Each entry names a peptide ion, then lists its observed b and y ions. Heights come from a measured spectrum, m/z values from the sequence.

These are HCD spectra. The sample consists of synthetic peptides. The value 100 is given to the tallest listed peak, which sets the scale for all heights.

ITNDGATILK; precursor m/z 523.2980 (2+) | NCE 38
147.113/68.4 = y1
215.139/87.0 = b2
260.197/100.0 = y2
329.182/3.6 = b3
373.281/60.0 = y3
444.209/5.8 = b4
474.329/67.8 = y4
501.230/2.0 = b5
545.366/19.2 = y5
572.267/15.0 = b6
602.387/86.2 = y6
673.315/5.9 = b7
717.414/55.9 = y7
786.399/1.5 = b8
831.457/74.8 = y8
932.505/63.1 = y9

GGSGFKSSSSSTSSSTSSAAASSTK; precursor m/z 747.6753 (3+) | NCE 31
147.113/10.4 = y1
335.193/14.7 = y3
422.225/40.9 = y4
493.262/27.1 = y5
564.299/31.7 = y6
635.336/41.8 = y7
708.331/62.7 = b8
722.368/64.6 = y8
795.363/10.2 = b9
809.400/100.0 = y9
882.395/25.0 = b10
910.448/67.9 = y10
969.427/17.6 = b11
997.480/54.1 = y11
1070.475/23.1 = b12
1084.512/47.7 = y12
1157.507/12.7 = b13
1171.544/22.2 = y13

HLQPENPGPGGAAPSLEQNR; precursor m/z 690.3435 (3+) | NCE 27
175.119/1.4 = y1
251.150/4.3 = b2
289.162/1.1 = y2
303.156/1.0 = b5++
360.177/5.3 = b6++
379.209/15.2 = b3
408.704/4.5 = b7++
417.220/3.8 = y3
422.220/44.3 = y7++
437.214/20.2 = b8++
457.738/9.8 = y8++
485.741/2.1 = b9++
514.251/11.7 = b10++
542.762/28.3 = b11++
546.263/5.9 = y4
578.281/15.8 = b12++
598.805/38.2 = y12++
605.304/9.7 = b5
613.799/5.4 = b13++
627.315/0.9 = y13++
659.347/4.1 = y5
675.842/29.5 = y14++
719.347/52.2 = b6
732.863/0.8 = y15++
746.379/8.8 = y6
816.400/1.8 = b7
843.432/100.0 = y7
845.911/2.2 = y17++
873.421/37.2 = b8
914.469/19.0 = y8
985.506/6.4 = y9
1027.496/2.3 = b10
1042.528/7.2 = y10
1084.517/2.1 = b11
1099.549/6.5 = y11
1155.554/5.3 = b12
1196.602/12.9 = y12
1226.591/11.3 = b13
1253.623/2.4 = y13

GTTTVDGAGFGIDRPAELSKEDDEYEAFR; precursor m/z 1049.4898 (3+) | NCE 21
175.119/13.1 = y1
393.224/10.1 = y3
460.240/10.2 = b5
575.267/36.7 = b6
751.344/11.4 = y12++
814.373/36.0 = y6
899.910/10.6 = y15++
929.400/24.5 = y7
977.961/65.6 = y16++
987.500/13.2 = b20++
1035.474/35.1 = y17++
1052.021/22.6 = b21++
1109.535/14.9 = b22++
1120.527/36.9 = y19++
1167.048/83.7 = b23++
1192.548/17.9 = b13
1194.061/11.6 = y20++
1222.572/65.2 = y21++
1286.601/94.6 = y23++
1344.115/100.0 = y24++
1348.649/10.5 = b14
1388.596/16.2 = y11
1393.649/19.3 = y25++
1444.173/18.7 = y26++

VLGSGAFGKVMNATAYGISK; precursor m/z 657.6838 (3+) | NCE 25
147.113/1.9 = y1
213.160/21.6 = b2
234.145/3.2 = y2
270.181/4.1 = b3
347.229/0.6 = y3
357.213/1.8 = b4
370.203/0.6 = y7++
404.250/2.7 = y4
414.235/0.7 = b5
458.766/0.7 = b10++
485.272/1.1 = b6
524.286/0.5 = b11++
567.314/3.0 = y5
581.308/1.5 = b12++
616.826/0.7 = b13++
632.340/1.0 = b7
638.351/3.9 = y6
641.845/1.1 = y12++
670.356/5.2 = y13++
739.398/6.4 = y7
743.890/8.3 = y14++
779.408/5.1 = y15++
807.919/19.8 = y16++
810.436/3.1 = y8
817.457/1.3 = b9
851.435/11.2 = y17++
869.453/0.5 = b18++
879.946/100.0 = y18++
916.525/1.6 = b10
924.479/3.4 = y9
936.488/13.2 = y19++
1047.566/0.7 = b11
1055.519/3.6 = y10
1154.587/3.1 = y11
1339.704/1.1 = y13

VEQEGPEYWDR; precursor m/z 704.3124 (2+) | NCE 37
175.119/97.0 = y1
229.118/39.9 = b2
290.146/24.1 = y2
357.177/15.4 = b3
433.196/9.9 = y6++
461.706/0.9 = y7++
476.225/46.9 = y3
486.219/2.8 = b4
526.228/0.3 = y8++
543.241/0.4 = b5
639.289/67.4 = y4
640.294/14.2 = b6
768.331/16.0 = y5
769.336/4.2 = b7
865.384/44.5 = y6
922.405/100.0 = y7
932.400/0.4 = b8
1051.448/37.0 = y8
1179.506/16.1 = y9
1308.549/4.4 = y10

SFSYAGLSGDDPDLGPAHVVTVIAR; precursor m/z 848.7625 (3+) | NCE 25
175.119/2.5 = y1
235.108/15.5 = b2
246.156/2.2 = y2
322.140/18.4 = b3
359.240/2.8 = y3
447.780/1.9 = y8++
458.309/0.8 = y4
485.203/4.1 = b4
531.825/3.6 = y10++
556.240/11.4 = b5
559.356/3.6 = y5
560.335/6.6 = y11++
613.262/4.9 = b6
616.877/9.9 = y12++
658.425/5.4 = y6
674.391/1.3 = y13++
722.917/49.2 = y14++
726.346/6.5 = b7
757.493/2.2 = y7
780.431/16.4 = y15++
813.378/4.6 = b8
837.944/9.0 = y16++
866.455/61.8 = y17++
870.399/1.8 = b9
894.552/2.1 = y8
909.971/100.0 = y18++
966.513/20.6 = y19++
995.024/77.9 = y20++
1030.542/37.0 = y21++
1062.642/5.4 = y10
1112.074/7.1 = y22++
1119.663/8.0 = y11
1155.590/9.3 = y23++
1232.747/2.0 = y12
1444.827/2.9 = y14